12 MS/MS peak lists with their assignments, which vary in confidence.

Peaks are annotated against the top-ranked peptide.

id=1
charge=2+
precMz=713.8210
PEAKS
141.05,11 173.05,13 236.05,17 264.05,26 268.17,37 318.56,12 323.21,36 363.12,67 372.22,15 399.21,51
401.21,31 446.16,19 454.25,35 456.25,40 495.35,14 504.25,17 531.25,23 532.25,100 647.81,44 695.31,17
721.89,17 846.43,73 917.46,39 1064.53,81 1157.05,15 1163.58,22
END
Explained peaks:
ion	m/z
a2	236.05
b2	264.05
b3	363.12
y8	846.43
y9	917.46
y10	1064.53
Sequences that fit: {"NC(+45.99)VFAPADVTSEK": 0.90}
Mods: methylthio (MMTS) blocking on C2
Formula: C60H95N15O21S2
Explained intensity: 35%
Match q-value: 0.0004
Measured neutral mass: 1425.627 Da

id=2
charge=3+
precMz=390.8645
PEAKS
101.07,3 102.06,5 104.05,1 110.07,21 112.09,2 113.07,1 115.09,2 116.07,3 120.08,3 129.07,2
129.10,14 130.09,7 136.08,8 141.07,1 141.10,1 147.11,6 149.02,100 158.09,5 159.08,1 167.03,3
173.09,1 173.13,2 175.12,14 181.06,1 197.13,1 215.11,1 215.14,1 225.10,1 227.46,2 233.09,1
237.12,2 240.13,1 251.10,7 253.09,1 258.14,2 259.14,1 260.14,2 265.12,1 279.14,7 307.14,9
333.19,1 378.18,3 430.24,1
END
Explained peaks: nothing assigned
Sequences that fit: none found
Measured neutral mass: 1169.572 Da

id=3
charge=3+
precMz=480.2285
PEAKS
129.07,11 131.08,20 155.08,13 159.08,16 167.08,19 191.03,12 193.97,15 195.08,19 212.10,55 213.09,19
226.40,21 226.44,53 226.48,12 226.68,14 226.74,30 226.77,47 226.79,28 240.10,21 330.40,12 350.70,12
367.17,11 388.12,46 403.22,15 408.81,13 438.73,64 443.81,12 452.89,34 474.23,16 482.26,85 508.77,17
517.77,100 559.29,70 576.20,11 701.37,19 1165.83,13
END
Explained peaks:
ion	m/z
int. AS-CO	131.08
int. AS	159.08
b2-H2O	240.10
y6-H2O++	350.70
b3-NH3	388.12
y7++	403.22
y8++	438.73
precursor-H2O+++	474.23
y9++	482.26
y10-H2O++	508.77
y10++	517.77
y6-NH3	701.37
Sequences that fit: {"QEM(+15.99)ASASSSQR(+28.03)GR": 0.35}
Measured neutral mass: 1437.664 Da

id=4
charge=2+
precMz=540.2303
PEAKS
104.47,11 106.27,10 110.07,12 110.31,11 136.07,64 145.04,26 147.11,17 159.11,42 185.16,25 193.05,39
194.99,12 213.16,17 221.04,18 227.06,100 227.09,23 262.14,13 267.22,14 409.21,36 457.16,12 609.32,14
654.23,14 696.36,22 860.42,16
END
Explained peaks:
ion	m/z
imm Y	136.07
y1	147.11
a2	193.05
b2	221.04
y2	262.14
y3	409.21
y6	696.36
Sequences that fit: {"AC(+45.99)YSTVFDK": 0.99}
Mods: methylthio (MMTS) blocking on C2
Formula: C47H70N10O15S2
Explained intensity: 37%
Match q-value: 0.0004
Measured neutral mass: 1078.446 Da

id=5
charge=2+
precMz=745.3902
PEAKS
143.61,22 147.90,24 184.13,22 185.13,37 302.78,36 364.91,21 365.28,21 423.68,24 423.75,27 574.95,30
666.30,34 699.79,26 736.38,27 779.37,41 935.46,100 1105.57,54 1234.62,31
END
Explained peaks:
ion	m/z
b2	185.13
y6	666.30
precursor-H2O++	736.38
y7	779.37
y9	935.46
y11	1105.57
y12	1234.62
Sequences that fit: {"ALAEGLGVIAC(+45.99)IGEK": 0.90}
Mods: methylthio (MMTS) blocking on C11
Formula: C64H112N16O20S2
Explained intensity: 56%
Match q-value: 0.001
Measured neutral mass: 1488.766 Da

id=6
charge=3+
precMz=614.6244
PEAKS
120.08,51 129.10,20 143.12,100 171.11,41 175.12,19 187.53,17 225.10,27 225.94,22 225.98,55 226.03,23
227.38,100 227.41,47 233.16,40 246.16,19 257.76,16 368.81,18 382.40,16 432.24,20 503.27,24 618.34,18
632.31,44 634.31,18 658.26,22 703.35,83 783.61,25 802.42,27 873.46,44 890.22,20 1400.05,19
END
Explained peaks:
ion	m/z
a2	143.12
b2	171.11
y1	175.12
y2	246.16
y3	432.24
y4	503.27
y5	632.31
y6	703.35
y7	802.42
y8	873.46
Sequences that fit: {"AVC(+45.99)MLSNTTAVAEAWAR selected as M+2": 0.99}
Mods: methylthio (MMTS) blocking on C3
Formula: C77H126N22O24S3
Explained intensity: 42%
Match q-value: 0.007
Measured neutral mass: 1840.851 Da (M+2 peak)

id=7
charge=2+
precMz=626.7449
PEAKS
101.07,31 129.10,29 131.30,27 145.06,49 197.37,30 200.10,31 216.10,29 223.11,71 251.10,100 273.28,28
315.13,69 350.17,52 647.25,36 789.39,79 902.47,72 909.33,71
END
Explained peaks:
ion	m/z
imm Q	101.07
y1-H2O	129.10
b2	145.06
b3	216.10
y5-H2O++	315.13
y5	647.25
y7	909.33
Sequences that fit: {"SGAQC(+45.99)ITC(+45.99)SYK": 0.90}
Mods: methylthio (MMTS) blocking on C5 and methylthio (MMTS) blocking on C8
Formula: C49H81N13O17S4
Explained intensity: 39%
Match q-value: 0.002
Measured neutral mass: 1251.475 Da

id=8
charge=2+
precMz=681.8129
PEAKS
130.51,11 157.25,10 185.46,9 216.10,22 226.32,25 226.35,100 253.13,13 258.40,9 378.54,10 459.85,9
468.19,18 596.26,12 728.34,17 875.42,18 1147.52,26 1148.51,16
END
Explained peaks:
ion	m/z
b2	216.10
y4	468.19
y6	728.34
y7	875.42
y10	1147.52
Sequences that fit: {"TNGSQFFIC(+45.99)TAK": 0.90}
Mods: methylthio (MMTS) blocking on C9
Formula: C59H91N15O18S2
Explained intensity: 31%
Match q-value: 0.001
Measured neutral mass: 1361.611 Da

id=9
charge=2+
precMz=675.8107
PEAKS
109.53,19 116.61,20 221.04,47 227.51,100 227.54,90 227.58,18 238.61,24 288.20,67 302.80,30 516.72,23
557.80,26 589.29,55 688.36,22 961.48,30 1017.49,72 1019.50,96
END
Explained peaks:
ion	m/z
b2	221.04
y2	288.20
y5	589.29
y6	688.36
y10	1017.49
Sequences that fit: {"AC(+45.99)IGGTNVGEDIR": 0.90}
Mods: methylthio (MMTS) blocking on C2
Formula: C53H91N17O20S2
Explained intensity: 36%
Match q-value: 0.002
Measured neutral mass: 1349.607 Da

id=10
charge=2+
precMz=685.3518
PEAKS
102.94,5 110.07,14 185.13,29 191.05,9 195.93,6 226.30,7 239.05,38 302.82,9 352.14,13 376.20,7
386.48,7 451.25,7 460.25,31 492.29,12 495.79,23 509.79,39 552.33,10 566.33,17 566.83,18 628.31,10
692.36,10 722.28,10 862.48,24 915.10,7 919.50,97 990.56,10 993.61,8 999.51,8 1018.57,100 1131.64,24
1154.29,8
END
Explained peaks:
ion	m/z
imm H	110.07
int. AL	185.13
y2	239.05
y3	352.14
b10-H2O++	451.25
b10++	460.25
b5	492.29
b11++	509.79
b12++	566.33
b12++ isotope	566.83
b7	692.36
b9	862.48
b10	919.50
b11	1018.57
b12	1131.64
Sequences that fit: {"VAHALAEGLGVIAC(+45.99)": 0.90}
Mods: methylthio (MMTS) blocking on C14
Formula: C59H100N16O17S2
Explained intensity: 77%
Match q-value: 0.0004
Measured neutral mass: 1368.689 Da

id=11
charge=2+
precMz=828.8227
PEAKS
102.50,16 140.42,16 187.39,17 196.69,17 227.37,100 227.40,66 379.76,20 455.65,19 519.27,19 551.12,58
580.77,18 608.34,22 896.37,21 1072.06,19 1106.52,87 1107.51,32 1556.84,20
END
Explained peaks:
ion	m/z
b5	551.12
y8	896.37
y10	1106.52
Sequences that fit: {"C(+45.99)GDNDPIDVC(+45.99)EIGSK": 0.60}
Measured neutral mass: 1655.631 Da

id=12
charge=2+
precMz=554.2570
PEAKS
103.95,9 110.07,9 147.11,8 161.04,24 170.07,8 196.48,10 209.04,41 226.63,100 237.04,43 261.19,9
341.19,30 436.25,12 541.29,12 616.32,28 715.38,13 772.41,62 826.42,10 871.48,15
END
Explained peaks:
ion	m/z
imm H	110.07
y1	147.11
a2	209.04
b2	237.04
y3	341.19
y8++	436.25
y5	616.32
y6	715.38
y7	772.41
y8	871.48
Sequences that fit: {"SC(+45.99)VGVFQHGK": 0.99}
Mods: methylthio (MMTS) blocking on C2
Formula: C47H74N14O13S2
Explained intensity: 59%
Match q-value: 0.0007
Measured neutral mass: 1106.499 Da

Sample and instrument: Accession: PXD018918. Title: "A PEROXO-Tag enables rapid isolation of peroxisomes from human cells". The analysed material came from Homo sapiens. The study introduces a peroxisome-targeted 3XHA epitope tag (PEROXO-Tag) and an anti-HA immunoprecipitation workflow for rapid isolation of peroxisomes from HEK293T cells, characterised by proteomics. Protease for the digest: trypsin. Mass spectrometer: Q Exactive HF-X.